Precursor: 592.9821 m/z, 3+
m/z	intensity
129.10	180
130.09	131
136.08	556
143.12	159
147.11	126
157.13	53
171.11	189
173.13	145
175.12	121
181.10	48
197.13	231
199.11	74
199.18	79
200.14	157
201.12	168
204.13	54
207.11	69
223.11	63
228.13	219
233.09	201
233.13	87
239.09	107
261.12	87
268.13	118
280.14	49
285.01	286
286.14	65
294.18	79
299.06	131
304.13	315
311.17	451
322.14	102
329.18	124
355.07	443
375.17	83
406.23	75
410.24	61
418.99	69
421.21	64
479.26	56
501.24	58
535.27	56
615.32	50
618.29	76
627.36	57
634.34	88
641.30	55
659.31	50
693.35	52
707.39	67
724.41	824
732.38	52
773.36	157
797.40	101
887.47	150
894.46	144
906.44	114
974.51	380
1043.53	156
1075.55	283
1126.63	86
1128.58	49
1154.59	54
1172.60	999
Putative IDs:
1. VAYSAIPTSYPTHTLR (0.99)
Matched intensity: 46%; Protein: Putative cop-coated vesicle membrane protein P24 (Emp24/gp25l family) (G4V867); Organism: Schistosoma mansoni; Measured neutral mass: 1775.924 Da
Fragment ions:
175.12 y1
627.36 y5
724.41 y6
887.47 y7
974.51 y8
1075.55 y9
1172.60 y10
171.11 b2
421.21 b4
707.39 y6-NH3
1154.59 y10-H2O
634.34 y11-H2O++
143.12 a2
268.13 int(PTS-H2O)
286.14 int(PTS)
304.13 int(AYS-H2O)
322.14 int(AYS)
136.08 Y immonium

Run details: Sample origin: Schistosoma mansoni. The sample: material: male head; time: adult, 45 days after mouse infection; sex: male. The protein sample was treated with trypsin for digestion.